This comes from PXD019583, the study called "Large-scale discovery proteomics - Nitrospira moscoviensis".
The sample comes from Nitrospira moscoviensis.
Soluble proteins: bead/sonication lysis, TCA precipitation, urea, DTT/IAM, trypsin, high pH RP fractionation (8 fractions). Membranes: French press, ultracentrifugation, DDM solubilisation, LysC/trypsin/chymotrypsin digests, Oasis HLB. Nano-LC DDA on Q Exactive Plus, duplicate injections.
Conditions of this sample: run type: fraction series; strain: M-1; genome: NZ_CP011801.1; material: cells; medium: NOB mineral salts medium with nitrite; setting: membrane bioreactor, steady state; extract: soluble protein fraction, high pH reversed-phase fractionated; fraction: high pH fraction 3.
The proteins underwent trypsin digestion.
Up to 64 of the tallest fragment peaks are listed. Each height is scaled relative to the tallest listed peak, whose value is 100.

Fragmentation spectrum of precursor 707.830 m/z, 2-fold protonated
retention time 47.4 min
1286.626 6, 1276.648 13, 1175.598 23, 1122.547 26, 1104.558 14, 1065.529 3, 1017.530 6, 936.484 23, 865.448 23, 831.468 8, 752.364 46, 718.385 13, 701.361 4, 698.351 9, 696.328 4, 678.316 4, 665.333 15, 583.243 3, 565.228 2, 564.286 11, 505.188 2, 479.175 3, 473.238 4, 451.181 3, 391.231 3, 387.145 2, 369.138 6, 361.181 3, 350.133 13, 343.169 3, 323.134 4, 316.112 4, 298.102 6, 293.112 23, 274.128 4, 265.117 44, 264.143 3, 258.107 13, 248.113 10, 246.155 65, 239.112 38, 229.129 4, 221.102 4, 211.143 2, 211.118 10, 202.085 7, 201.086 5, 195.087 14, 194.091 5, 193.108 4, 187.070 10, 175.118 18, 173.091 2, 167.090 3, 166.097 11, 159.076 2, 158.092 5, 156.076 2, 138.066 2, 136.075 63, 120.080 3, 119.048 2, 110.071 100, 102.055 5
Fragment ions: 175.118 y1, 246.155 y2, 564.286 y5, 665.333 y6, 752.364 y7, 865.448 y8, 936.484 y9, 1065.529 y10, 1122.547 y11, 293.112 b2, 350.133 b3, 479.175 b4, 158.092 y1-NH3, 229.129 y2-NH3, 343.169 y3-NH3, 265.117 a2, 451.181 a4, 159.076 TG internal, 173.091 EA-CO internal, 187.070 EG internal, 201.086 EA internal, 258.107 GEA internal, 298.102 EGE-H2O internal, 316.112 EGE internal, 102.055 imm E, 120.080 imm F, 136.075 imm Y
Hits: {"YEGEALSTGFNAR": "confident"}
Modifications: none
Formula: C61H91N17O22
Share of listed intensity explained: 55%
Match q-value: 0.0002
Precursor neutral mass: 1413.645 Da
Further peaks fit a co-eluting peptide: HTASGELPLFDAR, 2+, precursor 707.36. Ions: 239.112 b2, 361.181 y3, 583.243 b6, 696.328 b7, 718.385 y6, 831.468 y7, 1017.530 y9, 1104.558 y10, 1175.598 y11, 1276.648 y12